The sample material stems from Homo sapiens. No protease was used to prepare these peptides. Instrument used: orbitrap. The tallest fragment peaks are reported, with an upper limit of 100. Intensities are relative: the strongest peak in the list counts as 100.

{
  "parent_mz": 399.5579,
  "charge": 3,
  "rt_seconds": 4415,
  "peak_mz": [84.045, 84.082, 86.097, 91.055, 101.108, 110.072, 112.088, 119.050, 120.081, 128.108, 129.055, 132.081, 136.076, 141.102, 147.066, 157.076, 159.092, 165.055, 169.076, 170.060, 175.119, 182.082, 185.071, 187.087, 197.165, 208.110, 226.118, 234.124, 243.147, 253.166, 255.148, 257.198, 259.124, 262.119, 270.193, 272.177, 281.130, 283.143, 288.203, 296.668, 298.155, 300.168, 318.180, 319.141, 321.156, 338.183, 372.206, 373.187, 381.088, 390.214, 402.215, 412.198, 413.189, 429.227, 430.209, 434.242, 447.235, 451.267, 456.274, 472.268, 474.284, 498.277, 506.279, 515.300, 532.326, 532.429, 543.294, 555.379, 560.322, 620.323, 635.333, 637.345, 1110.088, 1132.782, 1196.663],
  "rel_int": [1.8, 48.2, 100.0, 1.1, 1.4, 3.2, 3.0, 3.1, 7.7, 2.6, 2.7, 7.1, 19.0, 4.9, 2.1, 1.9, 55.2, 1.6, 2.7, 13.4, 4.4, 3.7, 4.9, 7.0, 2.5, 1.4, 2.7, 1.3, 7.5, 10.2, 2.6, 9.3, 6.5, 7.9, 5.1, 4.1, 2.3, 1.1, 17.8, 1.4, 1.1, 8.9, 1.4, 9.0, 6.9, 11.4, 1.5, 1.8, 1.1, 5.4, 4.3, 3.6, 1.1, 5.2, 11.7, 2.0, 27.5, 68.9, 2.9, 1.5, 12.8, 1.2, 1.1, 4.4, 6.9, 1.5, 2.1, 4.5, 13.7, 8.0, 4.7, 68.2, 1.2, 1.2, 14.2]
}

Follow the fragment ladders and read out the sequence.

Precursor m/z = 399.5579, charge = 3+, neutral mass = 1195.652 Da.

y series read C-terminus first; origin at water plus a proton (19.018):
y1 182.082: +163.064 = Y
y2 338.183: +156.101 = R
y3 451.267: +113.084 = L/I
y4 637.345: +186.078 = W
Delta (MH+ - last y): 559.31 = an open gap

Reading the b ions from the N-terminus, with a proton (1.007) as the start:
b2 243.147: +242.140 = a gap that could be E + L/I, or K + N
b3 390.214: +147.067 = F
b4 447.235: +57.021 = G
b5 560.322: +113.087 = L/I

Together the steps give <242.140>FGLWLRY, with each open stretch written as its mass. Each L may be isoleucine.

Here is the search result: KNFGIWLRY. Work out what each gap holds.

KN accounts for the 242.140 gap (calc. 242.138).
Its calculated mass is 1195.650 Da, and the precursor gives 1195.652.

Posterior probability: 99%
Identified fragments:
y1 +Y 182.082
y2 +R 338.183
y3 +L 451.267
y4 +W 637.345
b2 +KN 243.147
b3 +F 390.214
b4 +G 447.235
b5 +I 560.322
y2-NH3 321.156
y3-NH3 434.242
y4-NH3 620.323
b2-NH3 226.118
b3-H2O 372.206
b3-NH3 373.187
b4-H2O 429.227
b4-NH3 430.209
b5-NH3 543.294
a1 101.108
a5 532.326
parent 1196.663
internal NF-CO 234.124
internal NF 262.119
internal LR 270.193
internal IW-CO 272.177
internal IW 300.168
internal FGI 318.180
internal NFG 319.141
internal WLR 456.274
imm. K-NH3 84.082
imm. L/I 86.097
imm. R-NH3 112.088
imm. F 120.081
imm. Y 136.076
imm. W 159.092